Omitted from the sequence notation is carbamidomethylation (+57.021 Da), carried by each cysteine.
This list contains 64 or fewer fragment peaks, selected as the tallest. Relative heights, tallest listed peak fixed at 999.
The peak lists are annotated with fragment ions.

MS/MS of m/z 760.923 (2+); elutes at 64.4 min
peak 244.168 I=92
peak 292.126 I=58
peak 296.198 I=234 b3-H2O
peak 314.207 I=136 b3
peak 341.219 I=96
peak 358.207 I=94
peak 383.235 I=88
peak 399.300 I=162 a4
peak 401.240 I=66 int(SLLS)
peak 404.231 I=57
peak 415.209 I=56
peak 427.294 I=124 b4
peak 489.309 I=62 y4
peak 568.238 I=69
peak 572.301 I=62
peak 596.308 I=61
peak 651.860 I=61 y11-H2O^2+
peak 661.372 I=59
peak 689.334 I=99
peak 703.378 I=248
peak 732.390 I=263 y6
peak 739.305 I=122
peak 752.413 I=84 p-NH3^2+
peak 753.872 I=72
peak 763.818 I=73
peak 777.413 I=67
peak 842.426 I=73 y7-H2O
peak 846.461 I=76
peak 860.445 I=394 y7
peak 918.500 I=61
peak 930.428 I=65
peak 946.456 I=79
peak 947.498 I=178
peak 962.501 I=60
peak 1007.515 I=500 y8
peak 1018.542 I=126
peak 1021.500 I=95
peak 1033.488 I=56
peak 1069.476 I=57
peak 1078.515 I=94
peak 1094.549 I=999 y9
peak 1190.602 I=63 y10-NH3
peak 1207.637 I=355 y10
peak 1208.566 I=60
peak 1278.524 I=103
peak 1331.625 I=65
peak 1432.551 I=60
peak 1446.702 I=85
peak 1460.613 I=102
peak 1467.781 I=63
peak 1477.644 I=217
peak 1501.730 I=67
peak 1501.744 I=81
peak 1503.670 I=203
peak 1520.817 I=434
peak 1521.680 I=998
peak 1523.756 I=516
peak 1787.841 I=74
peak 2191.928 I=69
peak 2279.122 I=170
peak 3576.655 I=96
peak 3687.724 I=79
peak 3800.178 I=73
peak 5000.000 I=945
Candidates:
1. LSLLSFQNEQTIK | 0.50
2. LSLISFQNEQTIK | 0.50
Mass alone cannot separate the I and L versions.
Precursor neutral mass: 1519.831 Da

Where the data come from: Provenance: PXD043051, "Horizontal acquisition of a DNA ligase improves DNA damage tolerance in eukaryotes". organism=Adineta vaga. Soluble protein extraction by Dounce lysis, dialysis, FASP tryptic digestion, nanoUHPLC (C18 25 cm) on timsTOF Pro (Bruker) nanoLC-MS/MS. Sample details: material: whole animal soluble protein extract. The proteins had been digested by trypsin. Mass spectrometer: timsTOF Pro.